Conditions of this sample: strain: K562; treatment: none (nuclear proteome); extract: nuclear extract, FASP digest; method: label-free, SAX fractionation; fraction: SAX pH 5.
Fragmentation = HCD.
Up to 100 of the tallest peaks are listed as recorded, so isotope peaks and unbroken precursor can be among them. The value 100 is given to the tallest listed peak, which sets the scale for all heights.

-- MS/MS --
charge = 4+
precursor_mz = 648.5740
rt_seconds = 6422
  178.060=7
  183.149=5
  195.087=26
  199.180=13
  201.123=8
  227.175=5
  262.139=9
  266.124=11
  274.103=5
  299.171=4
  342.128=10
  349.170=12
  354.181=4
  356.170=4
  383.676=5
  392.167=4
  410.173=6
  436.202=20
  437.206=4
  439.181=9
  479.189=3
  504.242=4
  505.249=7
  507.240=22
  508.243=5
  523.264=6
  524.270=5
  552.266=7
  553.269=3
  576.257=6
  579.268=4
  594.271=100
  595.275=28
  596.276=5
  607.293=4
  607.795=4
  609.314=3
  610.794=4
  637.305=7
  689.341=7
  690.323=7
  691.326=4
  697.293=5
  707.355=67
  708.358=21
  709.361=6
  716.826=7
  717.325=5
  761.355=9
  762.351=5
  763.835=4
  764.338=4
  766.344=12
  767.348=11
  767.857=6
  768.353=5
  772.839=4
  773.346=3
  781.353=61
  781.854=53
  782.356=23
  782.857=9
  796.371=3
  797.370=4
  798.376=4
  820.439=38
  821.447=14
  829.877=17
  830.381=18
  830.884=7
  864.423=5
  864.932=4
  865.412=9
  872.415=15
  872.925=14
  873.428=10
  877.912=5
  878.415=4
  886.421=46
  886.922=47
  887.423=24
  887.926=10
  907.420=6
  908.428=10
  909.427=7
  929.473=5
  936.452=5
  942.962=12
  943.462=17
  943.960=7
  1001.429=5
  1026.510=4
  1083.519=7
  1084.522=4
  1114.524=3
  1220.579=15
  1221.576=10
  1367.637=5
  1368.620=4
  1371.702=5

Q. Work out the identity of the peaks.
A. 262.139 y2, 349.170 y3, 436.202 y4, 507.240 y5, 594.271 y6, 707.355 y7, 354.181 y7(2+), 820.439 y8, 1371.702 y13, 609.314 y17(3+), 195.087 b2, 266.124 b3, 410.173 b5, 523.264 b6, 637.305 b7, 766.344 b8, 383.676 b8(2+), 865.412 b9, 936.452 b10, 1083.519 b11, 1220.579 b12, 610.794 b12(2+), 716.826 b14(2+), 781.353 b15(2+), 829.877 b16(2+), 886.421 b17(2+), 942.962 b18(2+), 576.257 y6-H2O, 689.341 y7-H2O, 690.323 y7-NH3, 392.167 b5-H2O, 505.249 b6-H2O, 772.839 b15-NH3(2+), 877.912 b17-NH3(2+), 864.423 p(3+), 199.180 int(II-CO), 201.123 int(SI), 227.175 int(II), 342.128 int(PDE), 356.170 int(AFH), 439.181 int(PDEP), 479.189 int(HPDE), 552.266 int(PDEPI), 437.206 y4+i, 508.243 y5+i, 553.269 int(PDEPI)+i, 595.275 y6+i, 596.276 y6+2i, 691.326 y7-NH3+i, 708.358 y7+i, 709.361 y7+2i, 717.325 b14(2+)+i, 767.348 b8+i, 768.353 b8+2i, 773.346 b15-NH3(2+)+i, 781.854 b15(2+)+i, 782.356 b15(2+)+2i, 782.857 b15(2+)+3i, 821.447 y8+i, 830.381 b16(2+)+i, 830.884 b16(2+)+2i, 878.415 b17-NH3(2+)+i, 886.922 b17(2+)+i, 887.423 b17(2+)+2i, 887.926 b17(2+)+3i, 943.462 b18(2+)+i, 943.960 b18(2+)+2i, 1084.522 b11+i, 1221.576 b12+i

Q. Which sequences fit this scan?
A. GHAGSINEVAFHPDEPIIISASSDK
How sure: 99%
Other possibilities: none found
Likely also present: DGTLFAWGNGEK/2 at m/z 647.81, with 274.103 b3, 504.242 y5, 761.355 y7, 908.428 y8